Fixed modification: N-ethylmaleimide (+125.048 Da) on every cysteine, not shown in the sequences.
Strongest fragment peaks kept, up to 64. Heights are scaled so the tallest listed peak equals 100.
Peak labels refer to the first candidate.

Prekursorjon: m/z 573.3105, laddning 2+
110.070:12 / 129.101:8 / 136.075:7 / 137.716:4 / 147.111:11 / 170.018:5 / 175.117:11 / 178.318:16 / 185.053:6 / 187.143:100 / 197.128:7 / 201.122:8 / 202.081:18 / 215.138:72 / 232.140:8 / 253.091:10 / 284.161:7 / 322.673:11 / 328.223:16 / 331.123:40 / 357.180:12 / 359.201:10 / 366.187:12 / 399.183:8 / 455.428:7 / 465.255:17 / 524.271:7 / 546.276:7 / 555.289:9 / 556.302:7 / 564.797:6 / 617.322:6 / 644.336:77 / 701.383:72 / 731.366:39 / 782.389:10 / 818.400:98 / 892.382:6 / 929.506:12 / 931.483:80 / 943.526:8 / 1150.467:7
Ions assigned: 175.12 is y1; 359.20 is y3; 644.34 is y6; 322.67 is y6 2+; 731.37 is y7; 366.19 is y7 2+; 818.40 is y8; 931.48 is y9; 215.14 is b2; 328.22 is b3; 357.18 is y7-H2O 2+; 197.13 is b2-H2O; 187.14 is a2; 564.80 is precursor-NH3 2+; 201.12 is internal LS
Interpretation: TLLSSPSTPSR, 99%
Modifications: none
Elemental formula: C48H84N14O18
Monoisotopic mass: 1144.6088 Da
Precursor error: -2.1 ppm
Explained intensity: 63%

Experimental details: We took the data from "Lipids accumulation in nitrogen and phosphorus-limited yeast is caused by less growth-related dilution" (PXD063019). Species in the dataset: Yarrowia lipolytica and Rhodotorula toruloides. Recorded for this sample: strain: IFO0880; material: cells; method: label-free data-dependent acquisition, Orbitrap Fusion Lumos. Digestion of the proteins employed trypsin. Dissociation method: HCD.